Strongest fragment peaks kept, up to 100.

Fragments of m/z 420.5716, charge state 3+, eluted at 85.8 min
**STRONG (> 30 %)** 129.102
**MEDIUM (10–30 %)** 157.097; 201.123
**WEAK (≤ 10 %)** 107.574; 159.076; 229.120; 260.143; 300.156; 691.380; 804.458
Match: GVADLLDAVMKK
Estimated probability: 0.90
Alternative assignments: none
Chemical formula: C55H98N14O17S
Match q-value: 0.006
Measured neutral mass: 1258.693 Da
Residues the ladder does not order: G1-V2, A3-L5, D7-K12
Annotated peaks:
a2+	129.102
b2+	157.097
int. DL-CO	201.123
int. DL	229.120
int. MK	260.143
int. ADL	300.156
y6+	691.380
y7+	804.458

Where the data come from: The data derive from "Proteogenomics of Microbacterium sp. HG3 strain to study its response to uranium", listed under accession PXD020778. Source species: Microbacterium sp. Sample details: strain: HG3. Protein digestion was performed with trypsin. Acquired on Q Exactive HF.